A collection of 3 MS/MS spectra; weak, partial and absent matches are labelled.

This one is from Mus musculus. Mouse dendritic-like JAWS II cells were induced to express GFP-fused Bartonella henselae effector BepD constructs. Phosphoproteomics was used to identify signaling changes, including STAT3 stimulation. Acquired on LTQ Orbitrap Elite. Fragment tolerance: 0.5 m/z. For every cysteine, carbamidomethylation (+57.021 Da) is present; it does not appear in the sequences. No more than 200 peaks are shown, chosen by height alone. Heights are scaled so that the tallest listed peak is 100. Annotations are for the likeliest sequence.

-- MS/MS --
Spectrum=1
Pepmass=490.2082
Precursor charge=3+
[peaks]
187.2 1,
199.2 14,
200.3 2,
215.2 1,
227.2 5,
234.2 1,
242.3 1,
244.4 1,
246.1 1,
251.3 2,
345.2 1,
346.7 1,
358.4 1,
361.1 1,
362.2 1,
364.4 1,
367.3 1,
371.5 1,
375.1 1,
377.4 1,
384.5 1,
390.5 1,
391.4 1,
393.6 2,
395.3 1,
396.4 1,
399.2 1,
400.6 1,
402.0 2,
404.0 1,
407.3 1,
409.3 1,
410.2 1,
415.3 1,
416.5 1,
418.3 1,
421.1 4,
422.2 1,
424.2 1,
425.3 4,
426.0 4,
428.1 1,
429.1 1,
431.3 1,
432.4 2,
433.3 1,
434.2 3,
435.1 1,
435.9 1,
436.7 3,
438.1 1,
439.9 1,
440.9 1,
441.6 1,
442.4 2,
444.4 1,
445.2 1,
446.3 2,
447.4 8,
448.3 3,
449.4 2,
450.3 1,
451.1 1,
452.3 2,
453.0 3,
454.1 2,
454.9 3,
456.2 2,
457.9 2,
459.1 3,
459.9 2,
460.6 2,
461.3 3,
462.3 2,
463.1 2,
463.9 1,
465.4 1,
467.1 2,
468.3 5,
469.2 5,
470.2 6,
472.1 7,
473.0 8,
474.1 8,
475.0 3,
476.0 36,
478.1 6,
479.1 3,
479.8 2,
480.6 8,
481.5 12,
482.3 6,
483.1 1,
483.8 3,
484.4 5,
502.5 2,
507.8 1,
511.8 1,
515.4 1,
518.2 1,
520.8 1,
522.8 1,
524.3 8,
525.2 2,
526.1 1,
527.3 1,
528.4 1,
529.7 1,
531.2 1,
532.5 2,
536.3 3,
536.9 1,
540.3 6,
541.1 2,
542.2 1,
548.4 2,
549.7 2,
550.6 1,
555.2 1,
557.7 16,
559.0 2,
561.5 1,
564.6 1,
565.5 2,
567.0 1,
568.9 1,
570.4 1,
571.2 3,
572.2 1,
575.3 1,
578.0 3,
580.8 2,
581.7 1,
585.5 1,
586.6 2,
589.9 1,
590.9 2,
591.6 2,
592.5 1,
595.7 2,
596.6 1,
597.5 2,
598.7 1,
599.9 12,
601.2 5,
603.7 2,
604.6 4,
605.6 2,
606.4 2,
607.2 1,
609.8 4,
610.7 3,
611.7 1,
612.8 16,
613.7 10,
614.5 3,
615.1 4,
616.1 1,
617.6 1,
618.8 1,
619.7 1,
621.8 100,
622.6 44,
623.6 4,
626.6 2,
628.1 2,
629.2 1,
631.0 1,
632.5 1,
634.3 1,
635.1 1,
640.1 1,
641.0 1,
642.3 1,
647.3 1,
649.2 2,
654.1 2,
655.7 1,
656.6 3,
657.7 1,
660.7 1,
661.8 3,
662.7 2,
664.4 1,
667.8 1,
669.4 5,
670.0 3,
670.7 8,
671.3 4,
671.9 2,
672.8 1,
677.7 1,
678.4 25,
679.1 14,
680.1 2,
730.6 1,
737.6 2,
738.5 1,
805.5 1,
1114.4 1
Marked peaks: no assignments
Match: no reliable match

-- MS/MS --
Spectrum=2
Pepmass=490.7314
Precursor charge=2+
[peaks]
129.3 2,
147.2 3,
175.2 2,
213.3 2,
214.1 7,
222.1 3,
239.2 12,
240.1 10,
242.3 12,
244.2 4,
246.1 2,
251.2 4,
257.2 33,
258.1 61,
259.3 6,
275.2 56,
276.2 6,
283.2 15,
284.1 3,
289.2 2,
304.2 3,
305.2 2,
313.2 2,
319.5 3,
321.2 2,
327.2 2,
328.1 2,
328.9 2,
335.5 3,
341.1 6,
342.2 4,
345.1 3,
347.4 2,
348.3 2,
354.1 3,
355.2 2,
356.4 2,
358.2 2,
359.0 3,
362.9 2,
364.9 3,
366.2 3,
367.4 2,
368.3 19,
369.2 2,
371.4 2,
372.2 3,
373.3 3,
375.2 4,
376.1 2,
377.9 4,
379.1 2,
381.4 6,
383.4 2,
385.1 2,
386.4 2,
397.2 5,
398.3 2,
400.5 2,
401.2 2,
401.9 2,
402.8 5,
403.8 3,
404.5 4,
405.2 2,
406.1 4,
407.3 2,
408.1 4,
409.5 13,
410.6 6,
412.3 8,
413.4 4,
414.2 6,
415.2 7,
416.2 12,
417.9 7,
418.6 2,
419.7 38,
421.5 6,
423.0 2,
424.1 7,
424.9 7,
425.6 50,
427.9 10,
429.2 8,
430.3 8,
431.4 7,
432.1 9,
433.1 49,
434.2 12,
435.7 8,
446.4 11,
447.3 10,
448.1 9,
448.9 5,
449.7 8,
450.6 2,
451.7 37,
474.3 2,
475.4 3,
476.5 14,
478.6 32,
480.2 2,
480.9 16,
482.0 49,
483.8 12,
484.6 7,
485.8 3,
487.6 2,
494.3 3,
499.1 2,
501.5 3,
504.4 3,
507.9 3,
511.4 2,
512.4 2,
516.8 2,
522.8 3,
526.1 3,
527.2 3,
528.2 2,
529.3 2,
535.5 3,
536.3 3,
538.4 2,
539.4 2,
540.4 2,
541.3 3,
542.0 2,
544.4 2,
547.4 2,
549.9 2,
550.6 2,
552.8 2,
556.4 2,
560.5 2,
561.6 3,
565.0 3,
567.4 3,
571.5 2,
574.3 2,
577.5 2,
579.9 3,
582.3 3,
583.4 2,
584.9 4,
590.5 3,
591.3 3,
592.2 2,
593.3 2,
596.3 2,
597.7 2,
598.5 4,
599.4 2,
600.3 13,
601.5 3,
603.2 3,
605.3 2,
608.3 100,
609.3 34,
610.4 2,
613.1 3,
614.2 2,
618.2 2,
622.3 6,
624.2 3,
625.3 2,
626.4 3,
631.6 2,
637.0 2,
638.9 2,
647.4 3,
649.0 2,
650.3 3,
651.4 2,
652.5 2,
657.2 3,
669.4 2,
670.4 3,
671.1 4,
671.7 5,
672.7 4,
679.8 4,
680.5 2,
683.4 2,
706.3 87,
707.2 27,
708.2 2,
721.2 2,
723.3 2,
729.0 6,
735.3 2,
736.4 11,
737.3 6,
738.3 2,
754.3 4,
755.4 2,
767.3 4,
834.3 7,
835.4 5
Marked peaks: 147.2 = y(1), 275.2 = y(2), 372.2 = y(3), 556.4 = y(5), 706.3 = b(6), 257.2 = y(2)-H2O, 327.2 = b(3)-H3PO4, 608.3 = b(6)-H3PO4, 736.4 = b(7)-H3PO4, 482.0 = precursor-H2O^2+, 707.2 = b(6) 13C, 737.3 = b(7)-H3PO4 13C
Match: S[+79.9663]TRPSPQK [25%] or ST[+79.9663]RPSPQK [25%] or RGS[+79.9663]LPDQK [20%]

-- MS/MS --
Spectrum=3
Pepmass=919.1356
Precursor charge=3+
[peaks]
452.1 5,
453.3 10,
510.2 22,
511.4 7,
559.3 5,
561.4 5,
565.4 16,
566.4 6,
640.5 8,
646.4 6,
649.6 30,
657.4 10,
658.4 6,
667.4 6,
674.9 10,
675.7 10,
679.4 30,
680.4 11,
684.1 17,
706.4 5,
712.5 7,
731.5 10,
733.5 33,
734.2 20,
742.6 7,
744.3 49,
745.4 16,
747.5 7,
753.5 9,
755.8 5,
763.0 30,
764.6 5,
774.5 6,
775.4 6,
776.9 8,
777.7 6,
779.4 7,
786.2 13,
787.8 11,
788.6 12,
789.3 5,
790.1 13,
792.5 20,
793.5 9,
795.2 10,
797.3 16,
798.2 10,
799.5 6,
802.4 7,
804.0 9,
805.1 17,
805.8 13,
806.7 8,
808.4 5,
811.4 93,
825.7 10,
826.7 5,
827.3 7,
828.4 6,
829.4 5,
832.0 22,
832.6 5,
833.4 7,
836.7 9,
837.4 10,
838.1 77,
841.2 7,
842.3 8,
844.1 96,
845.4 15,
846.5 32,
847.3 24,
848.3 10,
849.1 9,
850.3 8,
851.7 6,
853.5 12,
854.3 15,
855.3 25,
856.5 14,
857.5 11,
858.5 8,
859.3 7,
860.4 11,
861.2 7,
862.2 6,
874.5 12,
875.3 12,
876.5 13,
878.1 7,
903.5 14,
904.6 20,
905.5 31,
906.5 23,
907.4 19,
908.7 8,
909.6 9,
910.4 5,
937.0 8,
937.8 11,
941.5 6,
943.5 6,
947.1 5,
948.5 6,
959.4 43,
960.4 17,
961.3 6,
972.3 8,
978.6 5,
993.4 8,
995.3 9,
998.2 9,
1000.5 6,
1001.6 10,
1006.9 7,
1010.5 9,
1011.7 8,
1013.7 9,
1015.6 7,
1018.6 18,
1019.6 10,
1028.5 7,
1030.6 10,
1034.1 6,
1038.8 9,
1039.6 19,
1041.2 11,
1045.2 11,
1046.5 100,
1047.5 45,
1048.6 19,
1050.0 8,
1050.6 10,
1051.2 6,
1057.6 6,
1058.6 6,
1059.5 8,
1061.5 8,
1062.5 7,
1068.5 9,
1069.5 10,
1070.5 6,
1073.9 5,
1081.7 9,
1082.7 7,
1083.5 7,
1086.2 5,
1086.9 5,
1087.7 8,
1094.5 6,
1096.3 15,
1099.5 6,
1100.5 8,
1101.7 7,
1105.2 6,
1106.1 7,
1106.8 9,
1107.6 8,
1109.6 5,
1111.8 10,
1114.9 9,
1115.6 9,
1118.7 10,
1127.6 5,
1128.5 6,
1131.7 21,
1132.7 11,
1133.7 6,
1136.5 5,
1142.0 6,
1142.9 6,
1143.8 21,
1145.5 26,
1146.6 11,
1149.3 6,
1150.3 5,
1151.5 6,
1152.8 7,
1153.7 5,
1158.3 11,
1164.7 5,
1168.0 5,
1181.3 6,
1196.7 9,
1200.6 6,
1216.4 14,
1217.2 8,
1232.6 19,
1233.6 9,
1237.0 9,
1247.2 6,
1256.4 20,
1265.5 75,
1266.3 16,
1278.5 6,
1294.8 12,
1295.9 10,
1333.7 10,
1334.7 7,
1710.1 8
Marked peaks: 510.2 = y(4), 657.4 = y(5), 744.3 = y(6), 959.4 = y(8), 1046.5 = y(9), 1145.5 = y(10), 1232.6 = y(11), 1333.7 = y(12), 667.4 = y(12)^2+, 731.5 = y(13)^2+, 1096.3 = y(19)^2+, 1265.5 = y(22)^2+, 565.4 = b(5), 679.4 = b(6), 905.5 = b(8), 1018.6 = b(9), 1131.7 = b(10), 1294.8 = b(11), 559.3 = y(5)-H3PO4, 646.4 = y(6)-H3PO4, 774.5 = y(7)-H3PO4, 948.5 = y(9)-H3PO4, 1127.6 = y(10)-H2O, 1128.5 = y(10)-NH3, 1001.6 = b(9)-NH3, 846.5 = b(15)-H2O^2+, 1158.3 = b(21)-H3PO4^2+, 855.3 = y(7)-NH3 or b(15)^2+, 1256.4 = b(23)-H3PO4^2+ or y(22)-H2O^2+, 511.4 = y(4) 13C, 566.4 = b(5) 13C, 680.4 = b(6) 13C, 745.4 = y(6) 13C, 906.5 = b(8) 13C, 960.4 = y(8) 13C, 1019.6 = b(9) 13C, 1047.5 = y(9) 13C, 1132.7 = b(10) 13C, 1146.6 = y(10) 13C, 1233.6 = y(11) 13C, 1295.9 = b(11) 13C, 1334.7 = y(12) 13C
Match: ILPQINPELLYQTSVSSQSFS[+79.9663]PVK [95%]
Theoretical neutral mass: 2754.3881 Da; Error: -1.1 ppm; Bonds covered: 15 of 23; From protein: MORC family CW-type zinc finger protein 3 (Morc3, F7BJB9); Taxon: Mus musculus; Order not shown by the fragments: P3-I5, P7-E8, S17-Q18, S21-K24